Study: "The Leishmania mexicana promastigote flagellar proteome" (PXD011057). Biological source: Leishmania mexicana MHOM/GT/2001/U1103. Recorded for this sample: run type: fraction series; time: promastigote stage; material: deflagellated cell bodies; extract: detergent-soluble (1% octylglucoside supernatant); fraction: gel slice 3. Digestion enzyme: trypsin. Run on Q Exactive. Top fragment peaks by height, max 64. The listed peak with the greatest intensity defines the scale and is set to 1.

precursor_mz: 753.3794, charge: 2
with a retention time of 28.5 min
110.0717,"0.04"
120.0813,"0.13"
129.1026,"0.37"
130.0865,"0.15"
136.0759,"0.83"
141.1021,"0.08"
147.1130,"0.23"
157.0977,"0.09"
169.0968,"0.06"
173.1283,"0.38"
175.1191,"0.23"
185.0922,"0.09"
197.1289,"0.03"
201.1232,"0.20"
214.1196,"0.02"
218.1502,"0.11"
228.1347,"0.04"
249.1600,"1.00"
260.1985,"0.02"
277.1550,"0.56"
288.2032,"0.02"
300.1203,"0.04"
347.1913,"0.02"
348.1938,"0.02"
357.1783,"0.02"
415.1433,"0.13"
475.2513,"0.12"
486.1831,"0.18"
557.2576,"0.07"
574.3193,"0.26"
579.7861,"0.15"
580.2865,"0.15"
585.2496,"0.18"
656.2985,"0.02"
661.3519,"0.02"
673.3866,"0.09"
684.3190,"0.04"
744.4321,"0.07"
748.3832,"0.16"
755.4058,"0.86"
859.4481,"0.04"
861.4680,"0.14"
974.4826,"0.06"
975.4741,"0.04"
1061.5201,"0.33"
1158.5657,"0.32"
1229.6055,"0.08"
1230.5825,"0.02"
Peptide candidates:
1) YLAPSDDAVVQEAK (very strong, 99%)
PTMs: none; Calculated mass: 1504.7409 Da; Explained intensity: 73%; Backbone bonds with an ion: 12 of 13; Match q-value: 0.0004; Protein match: Helicase ATP-binding domain-containing protein (LMXM_03_0690, E9AJV2); Taxon: Leishmania mexicana; Neutral mass: 1504.744 Da
Fragment ions: [(129.1026, "y1-H2O"), (130.0865, "y1-NH3"), (136.0759, "Y immonium"), (141.1021, "internal-AP-CO"), (147.1130, "y1"), (157.0977, "internal-PS-CO"), (169.0968, "internal-AP"), (185.0922, "internal-PS"), (201.1232, "y2-NH3"), (218.1502, "y2"), (228.1347, "internal-VQ"), (249.1600, "a2"), (277.1550, "b2"), (300.1203, "internal-PSD"), (347.1913, "y3"), (348.1938, "b3"), (357.1783, "internal-VQE"), (415.1433, "internal-PSDD"), (475.2513, "y4"), (486.1831, "internal-PSDDA"), (574.3193, "y5"), (579.7861, "y11++"), (580.2865, "y11++ M+1"), (585.2496, "internal-PSDDAV"), (673.3866, "y6"), (744.4321, "y7"), (859.4481, "y8"), (974.4826, "y9"), (1061.5201, "y10"), (1158.5657, "y11"), (1229.6055, "y12")]